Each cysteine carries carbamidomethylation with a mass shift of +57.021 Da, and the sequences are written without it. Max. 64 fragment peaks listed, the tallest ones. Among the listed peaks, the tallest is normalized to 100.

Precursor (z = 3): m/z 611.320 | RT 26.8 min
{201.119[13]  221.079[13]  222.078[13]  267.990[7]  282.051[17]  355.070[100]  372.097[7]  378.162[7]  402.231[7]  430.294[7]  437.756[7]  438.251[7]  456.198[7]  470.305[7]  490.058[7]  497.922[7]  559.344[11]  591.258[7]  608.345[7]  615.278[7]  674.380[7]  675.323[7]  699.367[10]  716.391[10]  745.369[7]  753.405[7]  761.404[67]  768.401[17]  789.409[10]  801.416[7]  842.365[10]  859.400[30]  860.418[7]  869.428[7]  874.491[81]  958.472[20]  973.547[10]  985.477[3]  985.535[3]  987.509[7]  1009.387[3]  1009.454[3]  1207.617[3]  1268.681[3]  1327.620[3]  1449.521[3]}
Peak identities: 430.294 [y(4)]; 559.344 [y(5) +E]; 674.380 [y(6) +D]; 761.404 [y(7) +S]; 874.491 [y(8) +L]; 437.756 [y(8)^2+]; 973.547 [y(9) +V]; 470.305 [b(4)]; 699.367 [b(6) +DN]; 859.400 [b(7) +C]; 958.472 [b(8) +V]; 842.365 [b(7)-17]
Candidates, best first:
1. DLKLDNCVLSDEGILK (0.99)
Formula: C78H134N20O28S
Calculated mass: 1830.9397 Da
Bond coverage: 8 of 15
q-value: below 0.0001
Residues whose order the peaks leave open: D1-L4, D5-N6, G13-K16

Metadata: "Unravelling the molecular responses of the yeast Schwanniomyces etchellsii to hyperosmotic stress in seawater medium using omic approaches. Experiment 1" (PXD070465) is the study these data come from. Recorded for this sample: organism: Schwanniomyces etchellsii; strain: CECT 11406; material: yeast cells. Proteolytic enzyme: trypsin. Analysis was carried out on TripleTOF 6600+.